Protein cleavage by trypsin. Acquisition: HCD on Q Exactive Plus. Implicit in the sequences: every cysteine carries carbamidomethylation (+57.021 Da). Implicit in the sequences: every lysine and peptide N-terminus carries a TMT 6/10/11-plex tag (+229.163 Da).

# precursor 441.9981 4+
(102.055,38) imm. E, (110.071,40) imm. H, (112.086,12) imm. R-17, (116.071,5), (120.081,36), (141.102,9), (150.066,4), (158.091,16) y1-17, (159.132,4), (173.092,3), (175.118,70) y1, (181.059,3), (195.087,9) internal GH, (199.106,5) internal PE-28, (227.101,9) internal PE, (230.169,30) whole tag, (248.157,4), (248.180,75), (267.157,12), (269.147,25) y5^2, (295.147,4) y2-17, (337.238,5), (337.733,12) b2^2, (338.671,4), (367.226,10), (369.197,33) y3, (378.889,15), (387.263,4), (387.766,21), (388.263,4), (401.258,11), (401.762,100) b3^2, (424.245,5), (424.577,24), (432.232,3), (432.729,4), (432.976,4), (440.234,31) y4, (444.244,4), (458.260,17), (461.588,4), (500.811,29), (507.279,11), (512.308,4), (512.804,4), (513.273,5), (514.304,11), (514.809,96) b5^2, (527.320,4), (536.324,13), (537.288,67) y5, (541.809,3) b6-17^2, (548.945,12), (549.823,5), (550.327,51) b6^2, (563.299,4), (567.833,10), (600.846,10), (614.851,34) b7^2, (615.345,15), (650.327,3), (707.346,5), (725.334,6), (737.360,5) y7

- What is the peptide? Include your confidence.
  KSQPEAEPAGHR
Certainty: 99%